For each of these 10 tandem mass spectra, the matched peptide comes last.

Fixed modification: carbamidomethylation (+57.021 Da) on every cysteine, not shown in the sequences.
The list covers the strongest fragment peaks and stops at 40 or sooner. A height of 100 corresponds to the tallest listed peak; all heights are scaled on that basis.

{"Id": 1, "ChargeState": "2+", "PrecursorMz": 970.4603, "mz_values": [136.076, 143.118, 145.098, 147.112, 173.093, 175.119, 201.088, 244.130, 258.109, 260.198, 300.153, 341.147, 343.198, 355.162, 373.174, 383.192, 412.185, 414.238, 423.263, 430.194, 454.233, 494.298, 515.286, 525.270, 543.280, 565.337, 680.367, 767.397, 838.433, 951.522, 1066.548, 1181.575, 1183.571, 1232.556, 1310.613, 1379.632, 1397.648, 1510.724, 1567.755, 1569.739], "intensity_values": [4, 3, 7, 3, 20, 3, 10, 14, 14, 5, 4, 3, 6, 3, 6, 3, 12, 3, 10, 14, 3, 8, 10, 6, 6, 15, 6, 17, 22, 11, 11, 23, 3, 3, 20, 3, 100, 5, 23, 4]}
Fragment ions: 147.112 (y1), 260.198 (y2), 423.263 (y3), 494.298 (y4), 565.337 (y5), 680.367 (y6), 767.397 (y7), 838.433 (y8), 951.522 (y9), 1066.548 (y10), 1181.575 (y11), 1310.613 (y12), 1397.648 (y13), 1510.724 (y14), 1567.755 (y15), 173.093 (b2), 244.130 (b3), 373.174 (b4), 430.194 (b5), 543.280 (b6), 1379.632 (y13-H2O), 355.162 (b4-H2O), 412.185 (b5-H2O), 525.270 (b6-H2O), 145.098 (a2), 515.286 (a6), 201.088 (int. AE), 258.109 (int. AEG), 136.076 (immonium Y)
Best candidate: TAAEGISEDDLASDAAYLK
ID confidence: almost certain
Mods: none
Elemental formula: C82H130N20O34
Precursor mass error: +0.1 ppm

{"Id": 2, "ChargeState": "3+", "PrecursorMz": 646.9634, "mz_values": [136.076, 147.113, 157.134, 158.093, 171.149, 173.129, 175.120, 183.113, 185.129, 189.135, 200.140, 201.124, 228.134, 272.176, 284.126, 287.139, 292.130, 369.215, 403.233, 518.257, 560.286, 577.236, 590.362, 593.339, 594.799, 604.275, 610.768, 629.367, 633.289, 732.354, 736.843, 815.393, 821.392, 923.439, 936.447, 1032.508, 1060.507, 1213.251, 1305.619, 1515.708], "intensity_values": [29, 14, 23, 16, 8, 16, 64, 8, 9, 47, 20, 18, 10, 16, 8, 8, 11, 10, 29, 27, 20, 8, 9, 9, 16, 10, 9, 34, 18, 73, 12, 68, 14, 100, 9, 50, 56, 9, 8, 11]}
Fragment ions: 175.120 (y1), 403.233 (y3), 518.257 (y4), 633.289 (y5), 732.354 (y6), 923.439 (b8), 1060.507 (b9), 604.275 (b10^2+), 158.093 (y1-NH3), 287.139 (y2-NH3), 815.393 (y7-CH4SO), 1032.508 (a9)
Best candidate: RSFFVGNDHM[Oxidation]VDDVER
ID confidence: highly likely
Mods: oxidation on M10
Elemental formula: C82H123N25O28S
Precursor mass error: -0.3 ppm

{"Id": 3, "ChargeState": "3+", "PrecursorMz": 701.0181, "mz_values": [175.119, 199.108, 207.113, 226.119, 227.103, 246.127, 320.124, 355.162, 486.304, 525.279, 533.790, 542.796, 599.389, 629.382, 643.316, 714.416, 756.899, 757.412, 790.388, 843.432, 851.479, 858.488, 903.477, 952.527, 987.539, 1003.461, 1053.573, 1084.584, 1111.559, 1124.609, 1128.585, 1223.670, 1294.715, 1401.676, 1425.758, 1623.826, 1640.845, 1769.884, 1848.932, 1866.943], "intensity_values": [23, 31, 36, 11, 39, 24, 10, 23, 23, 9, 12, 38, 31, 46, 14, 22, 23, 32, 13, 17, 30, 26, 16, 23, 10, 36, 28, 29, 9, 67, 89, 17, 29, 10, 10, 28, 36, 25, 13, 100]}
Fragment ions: 175.119 (y1), 486.304 (y4), 599.389 (y5), 714.416 (y6), 851.479 (y7), 952.527 (y8), 1053.573 (y9), 1124.609 (y10), 1223.670 (y11), 1294.715 (y12), 1425.758 (y13), 756.899 (y14^2+), 1640.845 (y15), 1769.884 (y16), 1866.943 (y17), 1623.826 (y15-NH3), 1848.932 (y17-H2O), 207.113 (a2), 199.108 (int. PT), 227.103 (int. PE), 355.162 (int. PEQ)
Best candidate: AYPEQSMAVATTHDLPTLR
ID confidence: almost certain
Mods: none
Elemental formula: C91H145N25O30S
Precursor mass error: +0.7 ppm

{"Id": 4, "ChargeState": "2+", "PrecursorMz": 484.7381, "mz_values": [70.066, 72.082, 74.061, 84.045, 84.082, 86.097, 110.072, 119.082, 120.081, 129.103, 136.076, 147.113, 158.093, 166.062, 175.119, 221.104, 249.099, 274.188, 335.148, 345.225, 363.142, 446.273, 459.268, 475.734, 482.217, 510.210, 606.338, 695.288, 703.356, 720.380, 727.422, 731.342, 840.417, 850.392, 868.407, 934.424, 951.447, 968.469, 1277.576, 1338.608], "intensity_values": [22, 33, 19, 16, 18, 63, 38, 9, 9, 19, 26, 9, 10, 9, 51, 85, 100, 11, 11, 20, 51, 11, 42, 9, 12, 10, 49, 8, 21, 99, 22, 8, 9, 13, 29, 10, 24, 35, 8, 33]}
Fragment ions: 175.119 (y1), 274.188 (y2), 345.225 (y3), 459.268 (y4), 606.338 (y5), 720.380 (y6), 249.099 (b2), 363.142 (b3), 510.210 (b4), 695.288 (b6), 158.093 (y1-NH3), 703.356 (y6-NH3), 840.417 (y7-NH3), 84.045 (a1), 221.104 (a2), 335.148 (a3), 482.217 (a4), 475.734 (prec-H2O^2+), 968.469 (prec), 72.082 (immonium V), 110.072 (immonium H), 120.081 (immonium F)
Best candidate: [Gln->pyro-Glu]-QHNFNAVR
ID confidence: almost certain
Mods: cyclisation to pyroglutamate on the N-terminus
Elemental formula: C42H61N15O12
Precursor mass error: -0.8 ppm

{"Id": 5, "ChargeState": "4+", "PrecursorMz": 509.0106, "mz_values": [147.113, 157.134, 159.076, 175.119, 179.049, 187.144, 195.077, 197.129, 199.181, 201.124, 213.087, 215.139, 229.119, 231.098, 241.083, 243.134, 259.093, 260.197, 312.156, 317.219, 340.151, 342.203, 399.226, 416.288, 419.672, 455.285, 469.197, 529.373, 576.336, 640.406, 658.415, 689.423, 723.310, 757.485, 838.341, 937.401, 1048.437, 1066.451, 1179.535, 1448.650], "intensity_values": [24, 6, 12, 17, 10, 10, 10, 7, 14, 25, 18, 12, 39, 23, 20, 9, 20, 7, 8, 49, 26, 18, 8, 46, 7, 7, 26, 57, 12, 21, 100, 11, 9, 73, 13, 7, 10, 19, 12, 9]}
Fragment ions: 175.119 (y1), 723.310 (y5), 838.341 (y6), 419.672 (y6^2+), 937.401 (y7), 1066.451 (y8), 1179.535 (y9), 229.119 (b2), 342.203 (b3), 455.285 (b4), 1048.437 (y8-H2O), 1448.650 (y12-NH3), 201.124 (a2)
Best candidate: VELLIGQTLEVDCNHHR
ID confidence: almost certain
Mods: only the fixed ones
Elemental formula: C86H141N27O28S
Precursor mass error: -1.3 ppm

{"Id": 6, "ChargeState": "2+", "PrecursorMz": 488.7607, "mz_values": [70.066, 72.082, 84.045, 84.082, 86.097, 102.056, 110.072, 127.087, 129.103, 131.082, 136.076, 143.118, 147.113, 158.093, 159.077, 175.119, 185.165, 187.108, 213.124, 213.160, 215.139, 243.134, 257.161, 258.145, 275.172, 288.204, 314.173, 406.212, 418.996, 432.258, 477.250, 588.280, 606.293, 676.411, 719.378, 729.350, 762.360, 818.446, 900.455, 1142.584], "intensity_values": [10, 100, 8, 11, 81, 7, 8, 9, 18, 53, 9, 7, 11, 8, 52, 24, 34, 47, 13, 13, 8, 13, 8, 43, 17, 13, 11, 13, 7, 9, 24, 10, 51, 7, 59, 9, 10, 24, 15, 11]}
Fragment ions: 147.113 (y1), 275.172 (y2), 406.212 (y3), 477.250 (y4), 606.293 (y5), 719.378 (y6), 818.446 (y7), 159.077 (b2), 258.145 (b3), 129.103 (y1-H2O), 257.161 (y2-H2O), 588.280 (y5-H2O), 131.082 (a2), 185.165 (int. VI-CO), 213.160 (int. VI), 215.139 (int. IE-CO), 243.134 (int. IE), 314.173 (int. IEA), 72.082 (immonium V), 84.045 (immonium E-H2O), 84.082 (immonium K-NH3), 86.097 (immonium L/I), 102.056 (immonium E)
Best candidate: SAVIEAMQK
ID confidence: almost certain
Mods: none
Elemental formula: C41H73N11O14S
Precursor mass error: +1.0 ppm

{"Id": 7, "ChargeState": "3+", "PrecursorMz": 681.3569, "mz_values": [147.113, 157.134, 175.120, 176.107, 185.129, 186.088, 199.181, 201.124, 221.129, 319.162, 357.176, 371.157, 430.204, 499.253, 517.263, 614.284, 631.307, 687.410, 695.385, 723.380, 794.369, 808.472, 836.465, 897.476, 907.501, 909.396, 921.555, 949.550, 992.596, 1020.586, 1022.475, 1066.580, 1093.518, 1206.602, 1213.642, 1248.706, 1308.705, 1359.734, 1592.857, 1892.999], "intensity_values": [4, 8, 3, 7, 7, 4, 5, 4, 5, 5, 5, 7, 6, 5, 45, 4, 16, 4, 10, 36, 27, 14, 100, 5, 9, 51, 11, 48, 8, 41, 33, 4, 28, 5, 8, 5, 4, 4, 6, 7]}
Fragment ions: 147.113 (y1), 319.162 (y3), 517.263 (y5), 631.307 (y6), 794.369 (y7), 909.396 (y8), 1022.475 (y9), 1093.518 (y10), 1206.602 (y11), 430.204 (b4), 723.380 (b7), 836.465 (b8), 949.550 (b9), 1020.586 (b10), 1248.706 (b12), 499.253 (y5-H2O), 614.284 (y6-NH3), 695.385 (a7), 808.472 (a8), 921.555 (a9), 992.596 (a10), 157.134 (int. LA-CO), 185.129 (int. LA), 371.157 (int. PTGD)
Best candidate: GSERPPVLLALDYNPTGDK
ID confidence: almost certain
Mods: none
Elemental formula: C90H144N24O30
Precursor mass error: +0.4 ppm

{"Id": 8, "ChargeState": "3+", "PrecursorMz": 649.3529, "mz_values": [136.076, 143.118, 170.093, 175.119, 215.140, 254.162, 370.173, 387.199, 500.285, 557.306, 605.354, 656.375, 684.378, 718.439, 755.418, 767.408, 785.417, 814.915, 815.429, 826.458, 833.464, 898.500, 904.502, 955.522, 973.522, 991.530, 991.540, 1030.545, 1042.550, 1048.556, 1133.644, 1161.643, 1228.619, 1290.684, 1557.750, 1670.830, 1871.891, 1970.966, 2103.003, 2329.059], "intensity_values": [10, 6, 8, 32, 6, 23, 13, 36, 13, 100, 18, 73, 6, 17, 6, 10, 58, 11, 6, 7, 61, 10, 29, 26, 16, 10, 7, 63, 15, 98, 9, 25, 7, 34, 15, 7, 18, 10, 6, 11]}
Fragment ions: 175.119 (y1), 387.199 (y3), 500.285 (y4), 557.306 (y5), 656.375 (y6), 785.417 (y7), 898.500 (y8), 955.522 (y9), 1042.550 (y10), 1228.619 (y12), 254.162 (b2), 605.354 (b5), 718.439 (b6), 833.464 (b7), 904.502 (b8), 991.530 (b9), 1048.556 (b10), 1161.643 (b11), 1290.684 (b12), 370.173 (y3-NH3), 767.408 (y7-H2O), 973.522 (b9-H2O), 1030.545 (b10-H2O), 1133.644 (a11), 215.140 (int. TL)
Best candidate: RPHTLIDASGLEVGLPDR
ID confidence: almost certain
Mods: none
Elemental formula: C84H140N26O27
Precursor mass error: -0.6 ppm

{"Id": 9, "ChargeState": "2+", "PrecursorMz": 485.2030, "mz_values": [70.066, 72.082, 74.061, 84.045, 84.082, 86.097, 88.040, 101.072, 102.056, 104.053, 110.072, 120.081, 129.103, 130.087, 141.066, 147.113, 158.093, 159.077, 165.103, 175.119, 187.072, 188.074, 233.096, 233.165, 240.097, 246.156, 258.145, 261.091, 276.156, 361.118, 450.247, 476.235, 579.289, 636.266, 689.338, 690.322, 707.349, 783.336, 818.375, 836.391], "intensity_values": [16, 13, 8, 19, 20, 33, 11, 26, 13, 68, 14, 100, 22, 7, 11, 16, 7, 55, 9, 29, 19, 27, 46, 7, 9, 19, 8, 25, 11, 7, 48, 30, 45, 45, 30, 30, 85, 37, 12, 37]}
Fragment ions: 147.113 (y1), 276.156 (y2), 476.235 (y4), 636.266 (y5), 783.336 (y6), 187.072 (b2), 129.103 (y1-H2O), 130.087 (y1-NH3), 258.145 (y2-H2O), 88.040 (a1), 159.077 (a2), 361.118 (int. CAE), 84.045 (immonium E-H2O), 84.082 (immonium K-NH3), 102.056 (immonium E), 120.081 (immonium F)
Best candidate: DAFCAEEK
ID confidence: almost certain
Mods: only the fixed ones
Elemental formula: C40H60N10O16S
Precursor mass error: +0.5 ppm

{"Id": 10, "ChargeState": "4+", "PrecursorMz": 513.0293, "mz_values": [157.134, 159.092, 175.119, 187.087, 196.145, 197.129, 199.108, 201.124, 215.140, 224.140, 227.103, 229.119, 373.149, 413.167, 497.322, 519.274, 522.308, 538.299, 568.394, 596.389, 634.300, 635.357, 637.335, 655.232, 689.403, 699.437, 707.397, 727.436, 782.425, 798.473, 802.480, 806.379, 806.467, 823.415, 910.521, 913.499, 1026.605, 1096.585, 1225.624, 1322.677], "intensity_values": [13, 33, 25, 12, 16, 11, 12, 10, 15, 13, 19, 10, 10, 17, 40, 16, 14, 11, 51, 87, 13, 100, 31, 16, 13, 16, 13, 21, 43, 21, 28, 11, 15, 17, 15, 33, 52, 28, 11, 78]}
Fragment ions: 175.119 (y1), 538.299 (y4), 635.357 (y5), 782.425 (y6), 910.521 (y7), 1096.585 (y9), 1225.624 (y10), 1322.677 (y11), 497.322 (b5), 596.389 (b6), 727.436 (b7), 806.467 (b8-H2O), 568.394 (a6), 699.437 (a7), 199.108 (int. PE-CO), 201.124 (int. TV), 227.103 (int. PE), 413.167 (int. PEAD)
Best candidate: RGVLAVMPEADKFPYTVR
ID confidence: almost certain
Mods: none
Elemental formula: C93H149N25O25S
Precursor mass error: +0.2 ppm

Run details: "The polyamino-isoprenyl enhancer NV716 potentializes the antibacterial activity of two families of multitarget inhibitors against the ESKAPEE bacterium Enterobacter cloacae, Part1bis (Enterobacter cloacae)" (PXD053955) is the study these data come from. Sample: Enterobacter cloacae. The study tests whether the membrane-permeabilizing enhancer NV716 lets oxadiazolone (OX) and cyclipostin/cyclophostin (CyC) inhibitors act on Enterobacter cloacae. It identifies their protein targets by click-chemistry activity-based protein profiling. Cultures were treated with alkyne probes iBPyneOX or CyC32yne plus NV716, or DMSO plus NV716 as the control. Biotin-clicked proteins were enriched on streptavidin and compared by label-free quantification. The digesting enzyme was trypsin. The mass spectrometer used for acquisition was Q Exactive Plus. Where isotope peaks gave a fragment's charge, it was converted to its singly charged m/z.